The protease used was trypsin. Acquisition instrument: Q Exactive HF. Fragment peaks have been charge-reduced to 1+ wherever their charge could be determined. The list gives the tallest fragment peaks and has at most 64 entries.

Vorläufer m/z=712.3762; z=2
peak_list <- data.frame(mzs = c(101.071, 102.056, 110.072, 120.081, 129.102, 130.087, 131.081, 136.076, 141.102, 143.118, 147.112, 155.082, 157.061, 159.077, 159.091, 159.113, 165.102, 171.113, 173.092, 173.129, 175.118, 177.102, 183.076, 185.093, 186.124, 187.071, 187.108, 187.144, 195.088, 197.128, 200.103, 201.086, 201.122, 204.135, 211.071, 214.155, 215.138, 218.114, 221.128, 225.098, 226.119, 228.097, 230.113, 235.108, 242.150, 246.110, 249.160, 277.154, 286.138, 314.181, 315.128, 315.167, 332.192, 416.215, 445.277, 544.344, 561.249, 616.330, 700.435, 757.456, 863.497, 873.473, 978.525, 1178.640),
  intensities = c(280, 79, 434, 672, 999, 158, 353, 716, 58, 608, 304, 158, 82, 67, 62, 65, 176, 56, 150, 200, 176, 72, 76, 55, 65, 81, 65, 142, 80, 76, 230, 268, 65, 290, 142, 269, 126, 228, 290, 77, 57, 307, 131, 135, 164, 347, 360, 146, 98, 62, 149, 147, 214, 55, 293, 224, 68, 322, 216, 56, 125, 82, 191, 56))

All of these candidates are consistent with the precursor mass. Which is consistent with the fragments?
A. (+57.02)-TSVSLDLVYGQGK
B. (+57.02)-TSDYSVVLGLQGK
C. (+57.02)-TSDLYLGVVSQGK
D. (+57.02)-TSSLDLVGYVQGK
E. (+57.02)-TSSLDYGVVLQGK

(+57.02)-TSSLDYGVVLQGK (E).

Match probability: 85%
Marked peaks: 101.07 -> Imm-Q, 129.10 -> y1-H2O, 130.09 -> y1-NH3, 131.08 -> a1, 136.08 -> Imm-Y, 147.11 -> y1, 159.08 -> b1, 186.12 -> y2-H2O, 187.11 -> y2-NH3, 204.14 -> y2, 218.11 -> a2, 228.10 -> b2-H2O, 246.11 -> b2, 314.18 -> y3-H2O, 315.13 -> b3-H2O, 315.17 -> y3-NH3, 332.19 -> y3, 445.28 -> y4, 544.34 -> y5, 561.25 -> b5, 700.44 -> y7, 863.50 -> y8, 978.53 -> y9, 1178.64 -> y11